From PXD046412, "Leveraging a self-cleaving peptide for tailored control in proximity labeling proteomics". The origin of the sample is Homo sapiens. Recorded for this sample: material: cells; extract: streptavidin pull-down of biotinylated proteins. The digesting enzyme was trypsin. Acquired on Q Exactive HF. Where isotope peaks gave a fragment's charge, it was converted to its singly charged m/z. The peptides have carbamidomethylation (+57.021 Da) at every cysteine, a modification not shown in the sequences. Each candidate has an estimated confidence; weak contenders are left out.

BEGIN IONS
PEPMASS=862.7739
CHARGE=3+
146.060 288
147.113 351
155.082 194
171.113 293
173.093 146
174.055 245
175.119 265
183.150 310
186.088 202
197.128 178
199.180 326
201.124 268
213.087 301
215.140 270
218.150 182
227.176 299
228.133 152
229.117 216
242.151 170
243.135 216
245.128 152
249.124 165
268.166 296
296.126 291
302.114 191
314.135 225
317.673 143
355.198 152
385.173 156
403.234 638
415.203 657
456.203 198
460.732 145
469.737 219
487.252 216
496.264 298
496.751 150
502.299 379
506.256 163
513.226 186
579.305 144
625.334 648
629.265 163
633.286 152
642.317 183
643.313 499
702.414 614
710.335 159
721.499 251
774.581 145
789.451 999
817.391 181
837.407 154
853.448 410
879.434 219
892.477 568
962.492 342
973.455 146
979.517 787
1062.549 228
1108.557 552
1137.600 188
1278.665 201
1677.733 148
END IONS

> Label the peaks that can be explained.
[(147.113, "y1"), (201.124, "a2"), (218.150, "y2"), (229.117, "b2"), (242.151, "internal AGL"), (268.166, "internal PGL"), (296.126, "internal PDT-H2O"), (314.135, "internal PDT"), (385.173, "internal PDTA"), (403.234, "y4"), (415.203, "internal PGLM(ox)"), (502.299, "y5"), (625.334, "internal PGLM(ox)PL"), (643.313, "b6"), (702.414, "y7"), (789.451, "y8"), (853.448, "b8"), (962.492, "y9-NH3"), (979.517, "y9"), (1108.557, "y10"), (1278.665, "y12")]

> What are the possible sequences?
LDPGLM(ox)PLPDTAAGLEW(kyn)SSLVNAAK
ID confidence: 90%

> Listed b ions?
b2, b6 and b8.